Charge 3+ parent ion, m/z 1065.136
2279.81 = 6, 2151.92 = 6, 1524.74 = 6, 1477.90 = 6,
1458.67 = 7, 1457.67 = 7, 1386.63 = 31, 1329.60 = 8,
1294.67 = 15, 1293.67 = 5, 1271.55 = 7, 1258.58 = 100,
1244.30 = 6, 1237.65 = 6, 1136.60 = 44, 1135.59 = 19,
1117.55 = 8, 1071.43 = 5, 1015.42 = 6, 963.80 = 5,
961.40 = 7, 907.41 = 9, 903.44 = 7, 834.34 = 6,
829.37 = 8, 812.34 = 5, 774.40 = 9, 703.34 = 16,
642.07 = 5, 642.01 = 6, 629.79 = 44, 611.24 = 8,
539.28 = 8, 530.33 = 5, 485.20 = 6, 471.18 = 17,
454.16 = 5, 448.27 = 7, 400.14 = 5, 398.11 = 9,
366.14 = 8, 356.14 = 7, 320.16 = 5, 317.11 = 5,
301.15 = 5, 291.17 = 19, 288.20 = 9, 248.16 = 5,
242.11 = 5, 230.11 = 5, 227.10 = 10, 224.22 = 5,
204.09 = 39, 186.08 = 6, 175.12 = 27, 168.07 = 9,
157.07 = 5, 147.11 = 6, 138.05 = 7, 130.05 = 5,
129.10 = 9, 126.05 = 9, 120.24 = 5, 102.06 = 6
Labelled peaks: imm E at 102.06, y1 at 175.12, internal ASA at 230.11, y2 at 288.20, b3 at 317.11, internal PEE at 356.14, b4-H2O at 400.14, b5-H2O at 471.18, y4 at 530.33, y10(2+) at 629.79, y6 at 774.40, b9-H2O at 829.37, y7 at 903.44, y10 at 1258.58, y11 at 1329.60, y12 at 1386.63, y13 at 1457.67, y13+i at 1458.67
Candidates:
* DNSTASASLASN[+0.9840]GTSGGQEAGAPEEEEDELLR (favoured)
* DNSTASASLASNGTSGGQ[+0.9840]EAGAPEEEEDELLR (outside chance)
Source protein: Remodeling and spacing factor 1 (RSF1, Q96T23)
Position in protein: 1396-1427
Organism: Homo sapiens
Measured neutral mass: 3192.386 Da

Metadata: Taxon: Homo sapiens. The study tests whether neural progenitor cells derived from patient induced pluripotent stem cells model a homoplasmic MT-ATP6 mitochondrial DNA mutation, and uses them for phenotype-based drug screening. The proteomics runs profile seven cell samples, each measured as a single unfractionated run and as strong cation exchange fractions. Sample conditions: method: strong cation exchange fractionation; extract: strong cation exchange peptide fraction; fraction: SCX fraction 2. Digestion: trypsin. Fragmentation mode: HCD.